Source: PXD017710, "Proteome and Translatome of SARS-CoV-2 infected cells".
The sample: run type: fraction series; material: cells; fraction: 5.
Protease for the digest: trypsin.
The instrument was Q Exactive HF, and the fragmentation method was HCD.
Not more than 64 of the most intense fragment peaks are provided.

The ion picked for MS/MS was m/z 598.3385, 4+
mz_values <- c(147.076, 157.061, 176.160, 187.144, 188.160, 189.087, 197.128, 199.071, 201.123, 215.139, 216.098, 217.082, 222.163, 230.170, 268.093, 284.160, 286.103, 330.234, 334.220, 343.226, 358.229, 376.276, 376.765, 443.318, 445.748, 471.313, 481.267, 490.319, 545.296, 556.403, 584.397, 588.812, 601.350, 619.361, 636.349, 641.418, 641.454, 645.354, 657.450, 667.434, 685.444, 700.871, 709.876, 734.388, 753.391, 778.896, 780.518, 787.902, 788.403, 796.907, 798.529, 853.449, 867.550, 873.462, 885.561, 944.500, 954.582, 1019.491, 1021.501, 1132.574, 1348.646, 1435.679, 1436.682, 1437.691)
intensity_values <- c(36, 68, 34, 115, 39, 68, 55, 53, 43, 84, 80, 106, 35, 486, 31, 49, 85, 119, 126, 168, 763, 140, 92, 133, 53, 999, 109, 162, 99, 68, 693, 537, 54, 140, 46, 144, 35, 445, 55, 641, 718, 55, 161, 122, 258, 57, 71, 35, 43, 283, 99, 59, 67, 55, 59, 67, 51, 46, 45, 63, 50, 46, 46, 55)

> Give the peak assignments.
376.276 [y1], 490.319 [y2], 619.361 [y3], 734.388 [y4], 445.748 [y5(2+)], 481.267 [y6(2+)], 545.296 [y7(2+)], 588.812 [y8(2+)], 645.354 [y9(2+)], 709.876 [y10(2+)], 753.391 [y11(2+)], 796.907 [y12(2+)], 853.449 [y13(2+)], 358.229 [b1], 471.313 [b2], 584.397 [b3], 685.444 [b4], 798.529 [b5], 885.561 [b6], 601.350 [y3-H2O], 873.462 [y5-NH3], 944.500 [y6-NH3], 636.349 [y9-H2O(2+)], 700.871 [y10-H2O(2+)], 787.902 [y12-H2O(2+)], 667.434 [b4-H2O], 780.518 [b5-H2O], 867.550 [b6-H2O], 954.582 [b7-H2O], 330.234 [a1], 443.318 [a2], 556.403 [a3], 657.450 [a4], 187.144 [int LT-CO], 189.087 [int SE-CO], 197.128 [int LT-H2O], 199.071 [int SE-H2O], 201.123 [int LS], 215.139 [int LT], 216.098 [int SQ], 217.082 [int SE], 230.170 [tag ion], 788.403 [y12-H2O(2+) iso1]

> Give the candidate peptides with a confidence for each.
(tmt)-QLLTLSSELSQARDENK(tmt)
Confidence: 0.99

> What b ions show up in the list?
b1, b2, b3, b4, b5 and b6.